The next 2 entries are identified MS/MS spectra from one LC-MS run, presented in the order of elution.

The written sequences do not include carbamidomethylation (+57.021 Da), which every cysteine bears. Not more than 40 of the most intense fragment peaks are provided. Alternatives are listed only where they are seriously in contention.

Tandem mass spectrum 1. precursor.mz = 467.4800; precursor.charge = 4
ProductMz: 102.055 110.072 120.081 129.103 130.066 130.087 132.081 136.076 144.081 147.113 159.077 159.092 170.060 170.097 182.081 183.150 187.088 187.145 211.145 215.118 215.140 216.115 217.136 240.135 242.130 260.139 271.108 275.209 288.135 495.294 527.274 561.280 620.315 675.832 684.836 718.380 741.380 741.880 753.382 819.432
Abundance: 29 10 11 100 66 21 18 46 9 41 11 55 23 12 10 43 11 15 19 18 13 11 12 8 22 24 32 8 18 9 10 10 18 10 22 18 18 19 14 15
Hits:
1. WTPLETQEKEEGYKK with an M+1 precursor	very likely, 90%
Bond coverage: 8 of 14 | Order not shown by the fragments: W1-T2, T6-K9, G12-Y13
Peak assignments: 147.11 -> y1 | 275.21 -> y2 | 495.29 -> y4 | 753.38 -> y6 | 620.32 -> y10++ | 684.84 -> y11++ | 741.38 -> y12++ | 288.14 -> b2 | 129.10 -> y1-H2O | 130.09 -> y1-NH3 | 561.28 -> y9-NH3++ | 675.83 -> y11-H2O++ | 260.14 -> a2 | 102.06 -> imm. E | 136.08 -> imm. Y | 159.09 -> imm. W | 741.88 -> y12++ isotope

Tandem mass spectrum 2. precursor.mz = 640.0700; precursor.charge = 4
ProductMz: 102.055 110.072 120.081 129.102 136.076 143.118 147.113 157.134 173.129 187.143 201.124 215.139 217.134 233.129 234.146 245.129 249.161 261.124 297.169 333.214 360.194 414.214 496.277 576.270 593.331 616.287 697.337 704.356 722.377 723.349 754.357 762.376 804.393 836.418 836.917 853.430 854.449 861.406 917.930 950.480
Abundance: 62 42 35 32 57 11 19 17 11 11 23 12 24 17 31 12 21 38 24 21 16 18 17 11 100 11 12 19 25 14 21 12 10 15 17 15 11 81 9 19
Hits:
1. LYHAHTYQHLQDVDIEPYVSK with an M+1 precursor	very likely, 90%
Bond coverage: 12 of 20 | Order not shown by the fragments: L1-H3, A4-T6, Y7-H9, L10-D12
Peak assignments: 147.11 -> y1 | 234.15 -> y2 | 333.21 -> y3 | 496.28 -> y4 | 593.33 -> y5 | 297.17 -> y5++ | 722.38 -> y6 | 950.48 -> y8 | 414.21 -> b3 | 723.35 -> b6 | 576.27 -> b9++ | 754.36 -> b12++ | 861.41 -> b14++ | 129.10 -> y1-H2O | 704.36 -> y6-H2O | 249.16 -> a2 | 233.13 -> int. PY-CO | 261.12 -> int. PY | 360.19 -> int. PYV | 102.06 -> imm. E | 110.07 -> imm. H | 136.08 -> imm. Y

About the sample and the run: Species sampled: Homo sapiens. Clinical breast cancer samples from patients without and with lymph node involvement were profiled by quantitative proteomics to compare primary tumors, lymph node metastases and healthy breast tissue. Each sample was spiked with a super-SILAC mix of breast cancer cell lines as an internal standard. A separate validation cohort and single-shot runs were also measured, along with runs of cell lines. Recorded for this sample: strain: MCF7; material: cell line. The proteins underwent trypsin digestion. Ion dissociation was performed by HCD.